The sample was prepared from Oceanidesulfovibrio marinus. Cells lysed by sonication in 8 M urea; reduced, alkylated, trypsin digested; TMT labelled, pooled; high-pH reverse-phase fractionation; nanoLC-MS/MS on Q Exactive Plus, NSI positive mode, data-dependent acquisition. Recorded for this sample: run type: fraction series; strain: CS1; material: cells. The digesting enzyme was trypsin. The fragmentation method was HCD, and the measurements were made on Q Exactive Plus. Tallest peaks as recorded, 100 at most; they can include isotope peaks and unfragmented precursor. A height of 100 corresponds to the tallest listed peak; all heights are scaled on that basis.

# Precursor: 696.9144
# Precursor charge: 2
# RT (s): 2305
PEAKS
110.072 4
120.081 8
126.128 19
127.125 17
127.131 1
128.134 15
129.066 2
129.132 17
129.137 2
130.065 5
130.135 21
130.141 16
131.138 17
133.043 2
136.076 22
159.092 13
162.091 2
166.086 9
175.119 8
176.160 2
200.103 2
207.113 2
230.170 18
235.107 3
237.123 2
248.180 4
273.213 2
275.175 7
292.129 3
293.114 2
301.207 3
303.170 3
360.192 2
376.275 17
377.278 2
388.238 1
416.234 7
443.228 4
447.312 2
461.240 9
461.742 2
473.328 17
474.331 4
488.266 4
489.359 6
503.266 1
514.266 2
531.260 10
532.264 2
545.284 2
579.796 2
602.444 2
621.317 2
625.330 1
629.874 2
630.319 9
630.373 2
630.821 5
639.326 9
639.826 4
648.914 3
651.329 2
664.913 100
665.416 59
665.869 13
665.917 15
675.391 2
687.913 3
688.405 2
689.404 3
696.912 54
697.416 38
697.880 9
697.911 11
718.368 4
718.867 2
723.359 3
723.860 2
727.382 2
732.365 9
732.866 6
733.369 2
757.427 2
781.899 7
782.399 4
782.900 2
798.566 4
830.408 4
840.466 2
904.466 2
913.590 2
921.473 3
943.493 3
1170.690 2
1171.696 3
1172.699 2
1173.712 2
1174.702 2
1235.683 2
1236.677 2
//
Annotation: 376.28 is y1 +K[+229.1629], 489.36 is y2 +I, 602.44 is y3 +I, 301.21 is b1 +[+229.1629]-A, 416.23 is b2 +D, 531.26 is b3 +D, 904.47 is b6 +M[+15.9949]LI, 798.57 is y5-CH4SO, 913.59 is y6-CH4SO, 727.38 is b5-CH4SO, 840.47 is b6-CH4SO, 273.21 is a1, 388.24 is a2, 503.27 is a3, 664.91 is parent-CH4SO^2, 696.91 is parent^2, 230.17 is intact tag, 126.13 is reporter, 127.13 is reporter, 127.13 is reporter, 128.13 is reporter, 129.13 is reporter, 129.14 is reporter, 130.14 is reporter, 130.14 is reporter, 131.14 is reporter, 377.28 is y1 iso1, 532.26 is b3 iso1, 665.42 is parent-CH4SO^2 iso1, 665.92 is parent-CH4SO^2 iso2, 697.42 is parent^2 iso1, 697.91 is parent^2 iso2
Potential peptides:
1. [+229.1629]-ADDM[+15.9949]LIIK[+229.1629] | strong
PTMs: a TMT 6/10/11-plex tag on the N-terminus, oxidation on M4 and a TMT 6/10/11-plex tag on K8; Calculated mass: 1391.8100 Da; Explained intensity: 62%; Cleavages seen: 6 of 7; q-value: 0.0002; Observed mass: 1391.814 Da; Order not fixed by the main ion series: M4-L5